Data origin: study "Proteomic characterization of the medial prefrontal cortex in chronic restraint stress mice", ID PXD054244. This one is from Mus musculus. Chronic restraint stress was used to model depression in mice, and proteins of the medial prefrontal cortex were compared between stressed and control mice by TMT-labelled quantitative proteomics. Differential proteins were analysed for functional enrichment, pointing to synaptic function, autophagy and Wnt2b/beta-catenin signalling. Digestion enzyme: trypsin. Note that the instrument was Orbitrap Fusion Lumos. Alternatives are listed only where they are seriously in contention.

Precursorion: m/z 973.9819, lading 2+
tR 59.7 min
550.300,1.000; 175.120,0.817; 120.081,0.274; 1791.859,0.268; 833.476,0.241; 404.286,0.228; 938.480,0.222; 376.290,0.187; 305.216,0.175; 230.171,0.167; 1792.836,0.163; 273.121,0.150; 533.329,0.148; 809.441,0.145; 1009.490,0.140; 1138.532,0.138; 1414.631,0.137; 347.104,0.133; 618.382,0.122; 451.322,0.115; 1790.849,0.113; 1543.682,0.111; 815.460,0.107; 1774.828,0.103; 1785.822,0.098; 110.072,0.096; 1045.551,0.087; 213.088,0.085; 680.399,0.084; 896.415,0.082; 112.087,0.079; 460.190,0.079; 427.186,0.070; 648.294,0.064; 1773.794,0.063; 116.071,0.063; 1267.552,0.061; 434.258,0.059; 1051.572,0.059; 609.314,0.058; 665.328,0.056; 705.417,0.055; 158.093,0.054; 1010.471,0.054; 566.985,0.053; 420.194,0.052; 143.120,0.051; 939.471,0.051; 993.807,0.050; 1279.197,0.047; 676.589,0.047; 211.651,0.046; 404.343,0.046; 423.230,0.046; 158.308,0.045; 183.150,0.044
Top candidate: (tmtpro)-VEFEELC(cam)ADLFDR, 0.99
PTMs: a TMTpro tag on the N-terminus and carbamidomethylation on C7; Chemical formula: C80[13C]7H132N18[15N]2O28S; Intensity explained: 62%; Bond coverage: 9 of 12; Source protein: Hypoxia up-regulated protein 1 (Hyou1, Q9JKR6); Organism: Mus musculus
Matched peaks: [(112.087, "immonium R-NH3"), (120.081, "immonium F"), (158.093, "y1-NH3"), (175.120, "y1"), (273.121, "y2-NH3"), (305.216, "whole tag"), (347.104, "C(cam)AD internal"), (376.290, "a1"), (404.286, "b1"), (420.194, "y3-NH3"), (460.190, "LC(cam)AD internal"), (533.329, "b2"), (550.300, "y4"), (648.294, "y5-NH3"), (665.328, "y5"), (680.399, "b3"), (809.441, "b4"), (938.480, "b5"), (1009.490, "y8"), (1051.572, "b6"), (1138.532, "y9"), (1267.552, "y10"), (1414.631, "y11"), (1543.682, "y12")]